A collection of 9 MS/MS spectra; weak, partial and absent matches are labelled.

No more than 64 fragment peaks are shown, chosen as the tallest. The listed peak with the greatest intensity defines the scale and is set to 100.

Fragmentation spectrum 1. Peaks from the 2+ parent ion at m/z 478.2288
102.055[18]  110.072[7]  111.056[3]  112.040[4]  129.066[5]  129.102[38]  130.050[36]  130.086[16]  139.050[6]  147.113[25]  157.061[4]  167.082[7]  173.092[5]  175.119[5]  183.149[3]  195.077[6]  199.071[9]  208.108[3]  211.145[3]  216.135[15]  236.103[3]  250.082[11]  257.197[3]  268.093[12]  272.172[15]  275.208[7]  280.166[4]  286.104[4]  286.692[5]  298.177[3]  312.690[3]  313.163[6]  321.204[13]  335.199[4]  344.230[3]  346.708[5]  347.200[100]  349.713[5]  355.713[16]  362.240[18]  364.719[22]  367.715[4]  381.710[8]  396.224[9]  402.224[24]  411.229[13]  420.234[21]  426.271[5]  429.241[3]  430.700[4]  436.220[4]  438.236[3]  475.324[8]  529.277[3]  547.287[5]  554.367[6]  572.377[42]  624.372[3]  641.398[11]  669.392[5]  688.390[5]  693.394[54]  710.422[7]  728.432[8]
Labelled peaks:
572.377  y(5)
129.102  y(1)-H2O
130.050  b(1)
147.113  y(1)
364.719  y(7)-H3PO4(2+)
102.055  a(1)
362.240  y(3)
130.086  y(1)-NH3
321.204  y(6)-H3PO4(2+)
641.398  y(6)-H3PO4
199.071  b(2)-H2O
475.324  y(4)
728.432  y(7)-H3PO4
275.208  y(2)
554.367  y(5)-H2O
426.271  PLSK internal
286.692  y(5)(2+)
280.166  PLS-H2O internal
286.104  b(3)-H3PO4
257.197  y(2)-H2O
344.230  y(3)-H2O
298.177  PLS internal
429.241  precursor-H3PO4(2+)
Proposed peptide: [+42.0106]-SSS[+79.9663]PLSKK, 0.98

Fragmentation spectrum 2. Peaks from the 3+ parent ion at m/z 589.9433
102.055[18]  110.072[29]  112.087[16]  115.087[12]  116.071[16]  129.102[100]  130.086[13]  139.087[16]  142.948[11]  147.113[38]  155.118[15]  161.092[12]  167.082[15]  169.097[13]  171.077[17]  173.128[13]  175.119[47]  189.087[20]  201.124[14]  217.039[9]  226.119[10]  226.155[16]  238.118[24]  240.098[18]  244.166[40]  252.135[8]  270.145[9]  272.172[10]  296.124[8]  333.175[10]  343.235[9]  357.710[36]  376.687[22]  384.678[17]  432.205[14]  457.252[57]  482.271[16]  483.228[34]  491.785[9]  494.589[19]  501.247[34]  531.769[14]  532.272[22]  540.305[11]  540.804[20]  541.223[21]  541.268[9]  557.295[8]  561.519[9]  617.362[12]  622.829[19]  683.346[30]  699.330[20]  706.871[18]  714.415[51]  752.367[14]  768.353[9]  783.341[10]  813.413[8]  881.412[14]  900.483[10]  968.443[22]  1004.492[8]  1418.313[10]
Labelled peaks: no assignments
Proposed peptide: not identified

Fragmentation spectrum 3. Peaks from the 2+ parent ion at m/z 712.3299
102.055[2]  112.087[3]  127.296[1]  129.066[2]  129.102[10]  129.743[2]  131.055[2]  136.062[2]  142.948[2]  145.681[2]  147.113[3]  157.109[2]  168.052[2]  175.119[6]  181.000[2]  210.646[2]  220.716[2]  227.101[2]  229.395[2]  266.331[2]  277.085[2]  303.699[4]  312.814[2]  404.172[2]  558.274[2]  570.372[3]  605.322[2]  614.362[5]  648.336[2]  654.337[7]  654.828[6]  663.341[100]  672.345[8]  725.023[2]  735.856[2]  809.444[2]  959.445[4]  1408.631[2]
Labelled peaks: no assignments
Proposed peptide: unknown

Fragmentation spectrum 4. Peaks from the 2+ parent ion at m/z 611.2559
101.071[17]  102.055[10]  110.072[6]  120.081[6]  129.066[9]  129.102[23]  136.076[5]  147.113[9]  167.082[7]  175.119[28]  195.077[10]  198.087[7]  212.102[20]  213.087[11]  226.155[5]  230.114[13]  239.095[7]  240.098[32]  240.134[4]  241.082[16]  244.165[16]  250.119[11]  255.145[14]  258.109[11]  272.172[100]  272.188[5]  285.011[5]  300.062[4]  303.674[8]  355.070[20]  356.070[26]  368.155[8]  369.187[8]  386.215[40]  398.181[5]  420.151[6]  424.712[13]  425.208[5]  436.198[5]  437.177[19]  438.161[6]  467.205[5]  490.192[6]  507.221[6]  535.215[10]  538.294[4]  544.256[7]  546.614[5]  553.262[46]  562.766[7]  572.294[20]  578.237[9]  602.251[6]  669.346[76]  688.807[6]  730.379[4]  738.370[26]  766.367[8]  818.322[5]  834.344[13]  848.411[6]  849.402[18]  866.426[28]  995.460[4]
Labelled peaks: no assignments
Proposed peptide: none found

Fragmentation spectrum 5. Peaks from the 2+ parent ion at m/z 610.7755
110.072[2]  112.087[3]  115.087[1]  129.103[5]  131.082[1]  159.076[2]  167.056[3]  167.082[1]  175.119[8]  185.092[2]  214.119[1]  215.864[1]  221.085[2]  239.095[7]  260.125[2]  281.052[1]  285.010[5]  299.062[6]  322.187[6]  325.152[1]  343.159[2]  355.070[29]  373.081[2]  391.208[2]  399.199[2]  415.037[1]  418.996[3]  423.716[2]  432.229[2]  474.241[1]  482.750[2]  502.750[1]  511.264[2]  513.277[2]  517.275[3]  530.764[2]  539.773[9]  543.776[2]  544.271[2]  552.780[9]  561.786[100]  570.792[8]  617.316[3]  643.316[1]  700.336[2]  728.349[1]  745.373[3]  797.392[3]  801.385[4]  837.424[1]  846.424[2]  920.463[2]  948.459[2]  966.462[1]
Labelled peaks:
561.786  precursor-H3PO4(2+)
175.119  y(1)
322.187  y(2)
801.385  b(8)-H3PO4
112.087  imm. R-NH3
482.750  y(8)-H3PO4(2+)
159.076  b(2)
391.208  y(3)-H3PO4
432.229  y(7)-H3PO4(2+)
948.459  b(9)-H3PO4
511.264  y(9)-H3PO4(2+)
260.125  b(3)
343.159  b(4)-H2O
131.082  a(2)
Proposed peptide: TGTTQSRS[+79.9663]FR, 0.75; alternatively TGTTQS[+79.9663]RSFR, 0.15; alternatively TGTT[+79.9663]QSRSFR, 0.10
Too few site-determining ions to place the modification firmly.

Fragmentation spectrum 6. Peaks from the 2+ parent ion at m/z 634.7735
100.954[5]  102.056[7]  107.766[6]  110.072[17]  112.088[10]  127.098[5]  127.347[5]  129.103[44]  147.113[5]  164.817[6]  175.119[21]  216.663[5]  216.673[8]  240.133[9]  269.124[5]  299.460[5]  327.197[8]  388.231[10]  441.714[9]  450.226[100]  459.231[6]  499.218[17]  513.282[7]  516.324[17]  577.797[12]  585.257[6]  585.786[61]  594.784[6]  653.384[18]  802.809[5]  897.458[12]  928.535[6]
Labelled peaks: no assignments
Proposed peptide: no confident match

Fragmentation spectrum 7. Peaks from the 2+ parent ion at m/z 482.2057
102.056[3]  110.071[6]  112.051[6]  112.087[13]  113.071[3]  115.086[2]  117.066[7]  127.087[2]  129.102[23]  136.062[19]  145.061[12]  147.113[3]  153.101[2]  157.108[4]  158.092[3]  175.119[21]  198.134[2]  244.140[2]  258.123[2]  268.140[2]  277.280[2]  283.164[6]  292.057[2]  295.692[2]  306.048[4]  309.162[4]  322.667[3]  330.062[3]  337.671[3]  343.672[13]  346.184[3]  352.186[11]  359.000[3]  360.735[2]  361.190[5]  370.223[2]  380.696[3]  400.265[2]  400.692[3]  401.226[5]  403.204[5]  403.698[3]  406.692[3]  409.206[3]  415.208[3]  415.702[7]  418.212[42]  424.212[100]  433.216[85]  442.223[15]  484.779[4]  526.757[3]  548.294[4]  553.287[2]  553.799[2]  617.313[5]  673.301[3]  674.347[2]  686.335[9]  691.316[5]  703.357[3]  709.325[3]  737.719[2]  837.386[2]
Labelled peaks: no assignments
Proposed peptide: none found

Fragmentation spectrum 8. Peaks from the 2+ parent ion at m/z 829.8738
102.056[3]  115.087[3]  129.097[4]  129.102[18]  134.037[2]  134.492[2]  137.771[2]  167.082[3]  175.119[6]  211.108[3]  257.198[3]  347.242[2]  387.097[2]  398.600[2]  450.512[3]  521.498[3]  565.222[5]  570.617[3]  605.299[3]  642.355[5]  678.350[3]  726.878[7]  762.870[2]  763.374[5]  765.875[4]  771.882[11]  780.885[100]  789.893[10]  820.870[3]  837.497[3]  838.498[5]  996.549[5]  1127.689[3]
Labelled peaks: no assignments
Proposed peptide: none found

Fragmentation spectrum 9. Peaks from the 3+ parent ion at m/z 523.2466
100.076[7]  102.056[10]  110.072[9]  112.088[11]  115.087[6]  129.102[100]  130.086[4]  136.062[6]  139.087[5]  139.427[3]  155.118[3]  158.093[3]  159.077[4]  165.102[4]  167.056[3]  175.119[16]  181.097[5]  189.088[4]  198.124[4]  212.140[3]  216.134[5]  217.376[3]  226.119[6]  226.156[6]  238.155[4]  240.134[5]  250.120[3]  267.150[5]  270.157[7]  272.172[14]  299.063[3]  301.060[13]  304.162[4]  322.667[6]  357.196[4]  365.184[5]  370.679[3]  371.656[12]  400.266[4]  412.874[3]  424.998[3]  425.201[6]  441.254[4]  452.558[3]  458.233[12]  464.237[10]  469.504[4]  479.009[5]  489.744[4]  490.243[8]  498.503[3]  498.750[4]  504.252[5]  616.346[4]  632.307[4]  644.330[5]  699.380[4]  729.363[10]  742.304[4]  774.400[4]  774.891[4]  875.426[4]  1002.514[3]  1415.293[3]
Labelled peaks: no assignments
Proposed peptide: none found

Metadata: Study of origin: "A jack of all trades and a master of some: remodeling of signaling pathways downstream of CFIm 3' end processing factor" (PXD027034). Species: Homo sapiens. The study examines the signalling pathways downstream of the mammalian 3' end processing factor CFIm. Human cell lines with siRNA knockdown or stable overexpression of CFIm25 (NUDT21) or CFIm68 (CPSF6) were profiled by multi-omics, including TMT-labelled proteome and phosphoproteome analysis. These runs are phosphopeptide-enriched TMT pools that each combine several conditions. Acquisition was done on Q Exactive HF.